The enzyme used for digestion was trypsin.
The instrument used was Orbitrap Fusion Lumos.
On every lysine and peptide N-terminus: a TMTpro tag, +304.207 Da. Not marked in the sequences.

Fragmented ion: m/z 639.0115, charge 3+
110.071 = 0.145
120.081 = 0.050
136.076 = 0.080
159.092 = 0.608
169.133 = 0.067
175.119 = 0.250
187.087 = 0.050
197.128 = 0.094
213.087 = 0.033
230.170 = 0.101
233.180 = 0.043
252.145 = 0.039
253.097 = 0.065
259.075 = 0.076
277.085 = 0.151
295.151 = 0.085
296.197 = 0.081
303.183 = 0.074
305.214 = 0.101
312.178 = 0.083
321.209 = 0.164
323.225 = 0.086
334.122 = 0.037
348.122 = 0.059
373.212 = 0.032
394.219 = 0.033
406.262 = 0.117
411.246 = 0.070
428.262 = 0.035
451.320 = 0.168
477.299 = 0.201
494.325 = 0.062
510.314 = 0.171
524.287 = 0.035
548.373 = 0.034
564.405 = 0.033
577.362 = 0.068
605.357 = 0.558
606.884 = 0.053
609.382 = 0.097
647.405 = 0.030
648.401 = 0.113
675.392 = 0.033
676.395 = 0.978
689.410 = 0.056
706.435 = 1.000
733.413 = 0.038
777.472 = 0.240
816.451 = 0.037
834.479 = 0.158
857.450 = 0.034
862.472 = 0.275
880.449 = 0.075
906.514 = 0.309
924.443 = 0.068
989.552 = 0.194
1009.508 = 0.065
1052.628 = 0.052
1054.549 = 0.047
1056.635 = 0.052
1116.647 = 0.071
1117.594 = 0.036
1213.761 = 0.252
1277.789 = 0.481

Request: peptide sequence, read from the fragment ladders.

From precursor m/z 639.0115 and charge 3+, the neutral mass comes to 1914.013 Da.

The y ladder begins at 19.018 (water plus a proton) and is read from the C-terminus:
y1 175.119: +156.101 = R
y2 312.178: +137.059 = H
y3 411.246: +99.068 = V
y4 510.314: +99.068 = V
y5 609.382: +99.068 = V
y6 706.435: +97.053 = P
y7 777.472: +71.037 = A
y8 906.514: +129.042 = E
Step from the final y ion to the whole peptide (MH+): 1008.51 = a gap (residues unknown)

Here is the b series, read from the N-terminus and starting from a proton (1.007):
b1 406.262: +405.255 = T with the terminal +304.21
b2 477.299: +71.037 = A
b3 605.357: +128.058 = Q
b4 676.395: +71.038 = A
b5 862.472: +186.077 = W
b6 1009.508: +147.036 = M(+15.99)

Record: peptide TAQAWM[Oxidation]EAPVVVHR, matched; mass 1914.011 Da, calculated.

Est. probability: 0.99
Fragment assignments: 706.435 [y6], 676.395 [b4], 159.092 [immonium W], 605.357 [b3], 906.514 [y8], 862.472 [b5], 175.119 [y1], 777.472 [y7], 477.299 [b2], 989.552 [y9-CH4SO], 510.314 [y4], 834.479 [a5], 277.085 [internal M[Oxidation]E], 110.071 [immonium H], 406.262 [b1], 648.401 [a4], 305.214 [tag ion], 609.382 [y5], 197.128 [internal PV], 295.151 [y2-NH3], 312.178 [y2], 296.197 [internal PVV], 259.075 [internal M[Oxidation]E-H2O], 411.246 [y3], 577.362 [a3], 169.133 [internal PV-CO], 1009.508 [b6], 348.122 [internal M[Oxidation]EA], 689.410 [y6-NH3], 334.122 [internal WM[Oxidation]], 394.219 [y3-NH3]